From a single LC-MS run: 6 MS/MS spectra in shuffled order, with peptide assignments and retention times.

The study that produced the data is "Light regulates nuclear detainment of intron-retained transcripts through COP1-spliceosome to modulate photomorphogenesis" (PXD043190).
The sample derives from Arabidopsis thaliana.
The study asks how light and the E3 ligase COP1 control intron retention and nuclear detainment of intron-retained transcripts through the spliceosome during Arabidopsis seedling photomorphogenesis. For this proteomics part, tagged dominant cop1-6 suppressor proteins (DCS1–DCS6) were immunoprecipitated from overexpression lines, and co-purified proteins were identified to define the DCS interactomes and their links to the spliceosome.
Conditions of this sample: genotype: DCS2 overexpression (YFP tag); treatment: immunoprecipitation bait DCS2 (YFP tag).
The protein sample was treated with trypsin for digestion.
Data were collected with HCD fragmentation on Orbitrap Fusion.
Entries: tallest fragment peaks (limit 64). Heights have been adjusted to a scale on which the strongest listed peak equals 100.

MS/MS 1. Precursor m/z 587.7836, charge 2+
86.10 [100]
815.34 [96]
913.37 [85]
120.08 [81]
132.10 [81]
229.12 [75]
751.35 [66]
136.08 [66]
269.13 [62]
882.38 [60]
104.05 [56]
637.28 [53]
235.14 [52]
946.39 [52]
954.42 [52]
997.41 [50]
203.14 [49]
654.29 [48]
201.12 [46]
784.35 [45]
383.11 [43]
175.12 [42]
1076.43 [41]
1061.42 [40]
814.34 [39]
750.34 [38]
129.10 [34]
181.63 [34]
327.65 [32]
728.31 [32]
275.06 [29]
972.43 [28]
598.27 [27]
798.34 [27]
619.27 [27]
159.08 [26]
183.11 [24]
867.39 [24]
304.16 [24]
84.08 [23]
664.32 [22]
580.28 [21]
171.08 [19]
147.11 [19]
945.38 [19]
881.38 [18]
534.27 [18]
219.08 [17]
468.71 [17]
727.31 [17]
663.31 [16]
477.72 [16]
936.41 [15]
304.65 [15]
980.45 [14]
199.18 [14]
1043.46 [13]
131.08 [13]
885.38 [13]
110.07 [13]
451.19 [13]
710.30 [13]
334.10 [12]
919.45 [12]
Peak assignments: 86.10 [immonium L/I], 120.08 [immonium F], 132.10 [y1+], 136.08 [immonium Y], 637.28 [b5+], 954.42 [b8-H2O+], 203.14 [y2+], 784.35 [b6+], 972.43 [b8+], 619.27 [b5-H2O+], 867.39 [b7-H2O+], 84.08 [immonium K-NH3], 477.72 [b8-H2O++], 1043.46 [b9+]
Leading candidate: KYEESFTSAL
Reliability: secure
Recorded at 62.1 min

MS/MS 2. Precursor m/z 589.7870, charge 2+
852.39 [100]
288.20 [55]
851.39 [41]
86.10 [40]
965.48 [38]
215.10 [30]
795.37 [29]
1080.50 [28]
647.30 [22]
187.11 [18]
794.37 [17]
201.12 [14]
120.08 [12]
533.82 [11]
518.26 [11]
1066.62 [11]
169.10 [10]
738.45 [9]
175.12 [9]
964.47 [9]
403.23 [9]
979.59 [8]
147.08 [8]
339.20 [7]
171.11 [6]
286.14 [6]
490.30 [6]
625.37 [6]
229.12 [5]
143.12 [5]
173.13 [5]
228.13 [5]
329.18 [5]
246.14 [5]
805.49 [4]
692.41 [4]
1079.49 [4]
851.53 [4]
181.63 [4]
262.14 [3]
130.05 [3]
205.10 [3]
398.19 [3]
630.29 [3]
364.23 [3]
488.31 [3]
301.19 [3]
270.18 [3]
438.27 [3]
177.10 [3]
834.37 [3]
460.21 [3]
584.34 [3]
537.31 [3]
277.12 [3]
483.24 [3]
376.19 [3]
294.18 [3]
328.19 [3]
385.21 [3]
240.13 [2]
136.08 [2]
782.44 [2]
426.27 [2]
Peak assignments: 288.20 [y2+], 851.39 [y7+], 86.10 [immonium L/I], 215.10 [b2+], 647.30 [y5+], 187.11 [a2+], 794.37 [y6+], 201.12 [int. DL-CO], 120.08 [immonium F], 518.26 [y4+], 175.12 [y1+], 964.47 [y8+], 403.23 [y3+], 171.11 [int. LG], 286.14 [int. DLG], 229.12 [int. DL], 143.12 [int. LG-CO], 1079.49 [y9+], 205.10 [int. GF], 177.10 [int. GF-CO], 277.12 [int. FE], 328.19 [b3+], 385.21 [b4+]
Leading candidate: VDLGFEDDIR
Reliability: secure
Recorded at 77.1 min

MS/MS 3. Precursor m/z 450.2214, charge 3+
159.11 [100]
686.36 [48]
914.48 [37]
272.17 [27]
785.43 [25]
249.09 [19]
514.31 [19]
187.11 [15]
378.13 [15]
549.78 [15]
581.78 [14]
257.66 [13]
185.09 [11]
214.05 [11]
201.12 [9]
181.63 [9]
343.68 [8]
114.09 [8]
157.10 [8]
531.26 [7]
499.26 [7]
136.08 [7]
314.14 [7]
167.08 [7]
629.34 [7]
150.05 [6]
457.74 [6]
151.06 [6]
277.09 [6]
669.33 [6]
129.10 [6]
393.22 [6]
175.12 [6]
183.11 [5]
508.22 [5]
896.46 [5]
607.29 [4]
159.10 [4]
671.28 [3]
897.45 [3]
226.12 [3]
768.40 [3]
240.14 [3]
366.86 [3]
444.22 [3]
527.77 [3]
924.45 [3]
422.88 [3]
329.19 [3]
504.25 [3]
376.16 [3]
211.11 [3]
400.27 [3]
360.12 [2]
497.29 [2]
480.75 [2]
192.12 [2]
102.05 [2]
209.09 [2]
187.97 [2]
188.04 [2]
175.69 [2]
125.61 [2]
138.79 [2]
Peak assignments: 159.11 [a2+], 686.36 [y6+], 914.48 [y8+], 272.17 [y2+], 785.43 [y7+], 249.09 [int. TM(ox)], 514.31 [y4+], 187.11 [b2+], 378.13 [int. TM(ox)E], 549.78 [y10-CH4SO++], 581.78 [y10++], 257.66 [y4++], 201.12 [int. VT], 343.68 [y6++], 157.10 [int. VG], 531.26 [y9++], 499.26 [y9-CH4SO++], 629.34 [y5+], 457.74 [y8++], 277.09 [int. M(ox)E], 669.33 [y6-NH3+], 129.10 [int. VG-CO], 393.22 [y7++], 175.12 [y1+], 183.11 [int. VT-H2O], 896.46 [y8-H2O+], 897.45 [y8-NH3+], 768.40 [y7-NH3+], 444.22 [prec-H2O+++], 376.16 [int. M(ox)EV], 400.27 [y3+], 360.12 [int. TM(ox)E-H2O], 497.29 [y4-NH3+], 192.12 [y3-NH3++], 102.05 [immonium E]
Leading candidate: SVTM(ox)EVGDNKPR
Reliability: secure
Recorded at 18.5 min

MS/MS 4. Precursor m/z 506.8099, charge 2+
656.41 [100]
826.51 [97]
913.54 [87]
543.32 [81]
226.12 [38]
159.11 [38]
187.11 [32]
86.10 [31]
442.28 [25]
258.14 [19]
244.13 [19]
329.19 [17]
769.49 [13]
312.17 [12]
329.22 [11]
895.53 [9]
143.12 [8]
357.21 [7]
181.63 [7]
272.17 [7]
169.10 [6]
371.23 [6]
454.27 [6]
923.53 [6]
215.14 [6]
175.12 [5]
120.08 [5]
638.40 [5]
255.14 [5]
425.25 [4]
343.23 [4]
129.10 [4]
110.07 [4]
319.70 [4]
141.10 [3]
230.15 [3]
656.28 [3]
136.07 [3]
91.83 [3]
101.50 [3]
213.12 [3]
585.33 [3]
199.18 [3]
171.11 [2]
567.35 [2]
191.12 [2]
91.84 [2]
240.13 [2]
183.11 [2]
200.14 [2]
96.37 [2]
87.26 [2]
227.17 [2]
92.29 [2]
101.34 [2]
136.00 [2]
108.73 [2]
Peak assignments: 656.41 [y6+], 826.51 [y8+], 913.54 [y9+], 543.32 [y5+], 226.12 [b3-H2O+], 159.11 [a2+], 187.11 [b2+], 86.10 [immonium L/I], 442.28 [y4+], 258.14 [int. SGL], 244.13 [b3+], 329.19 [y3+], 769.49 [y7+], 312.17 [y3-NH3+], 895.53 [y9-H2O+], 143.12 [int. GL-CO], 357.21 [b4+], 272.17 [y2+], 169.10 [b2-H2O+], 371.23 [int. SGLL], 215.14 [int. LT], 175.12 [y1+], 638.40 [y6-H2O+], 255.14 [y2-NH3+], 425.25 [y4-NH3+], 319.70 [y6-H2O++], 171.11 [int. GL], 240.13 [int. SGL-H2O]
Leading candidate: VSGLLTIGPR
Reliability: secure
Recorded at 67.7 min

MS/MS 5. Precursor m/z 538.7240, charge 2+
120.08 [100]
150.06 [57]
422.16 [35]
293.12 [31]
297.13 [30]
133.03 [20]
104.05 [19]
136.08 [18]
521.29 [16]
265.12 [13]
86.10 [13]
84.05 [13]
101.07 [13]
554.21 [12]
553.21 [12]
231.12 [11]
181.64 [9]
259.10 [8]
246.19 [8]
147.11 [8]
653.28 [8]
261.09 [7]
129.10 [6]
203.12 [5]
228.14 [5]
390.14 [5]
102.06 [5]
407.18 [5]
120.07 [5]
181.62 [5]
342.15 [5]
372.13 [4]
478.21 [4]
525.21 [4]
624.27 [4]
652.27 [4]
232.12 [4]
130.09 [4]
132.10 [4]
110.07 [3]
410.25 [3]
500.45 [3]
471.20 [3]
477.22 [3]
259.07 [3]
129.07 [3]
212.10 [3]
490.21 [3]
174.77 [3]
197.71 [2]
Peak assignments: 120.08 [immonium F], 150.06 [y1+], 422.16 [b3+], 293.12 [b2+], 297.13 [y2+], 104.05 [immonium M], 136.08 [immonium Y], 265.12 [a2+], 84.05 [immonium E-H2O], 101.07 [immonium Q], 553.21 [b4+], 231.12 [int. MV], 259.10 [int. EE], 261.09 [int. EM], 203.12 [int. MV-CO], 390.14 [int. EEM], 102.06 [immonium E], 407.18 [y3-H2O+], 372.13 [int. EEM-H2O], 525.21 [a4+], 652.27 [b5+]
Leading candidate: YEEMVQFM
Reliability: secure
Recorded at 93.9 min

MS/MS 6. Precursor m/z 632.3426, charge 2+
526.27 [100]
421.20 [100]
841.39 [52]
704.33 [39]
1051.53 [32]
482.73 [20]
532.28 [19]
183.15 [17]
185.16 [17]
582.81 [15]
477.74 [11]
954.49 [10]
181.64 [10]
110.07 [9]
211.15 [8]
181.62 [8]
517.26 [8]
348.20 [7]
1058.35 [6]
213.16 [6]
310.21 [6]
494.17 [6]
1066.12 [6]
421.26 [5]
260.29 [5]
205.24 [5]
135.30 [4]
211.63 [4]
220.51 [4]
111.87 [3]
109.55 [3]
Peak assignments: 526.27 [y10++], 421.20 [y8++], 841.39 [y8+], 704.33 [y7+], 1051.53 [y10+], 532.28 [y5+], 183.15 [int. LP-CO], 185.16 [a2+], 582.81 [y11++], 477.74 [y9++], 110.07 [immonium H], 211.15 [int. LP], 517.26 [y10-H2O++], 348.20 [int. PIH], 213.16 [b2+], 310.21 [b3+]
Leading candidate: VLPIHGDGSNVR
Reliability: secure
Recorded at 38.1 min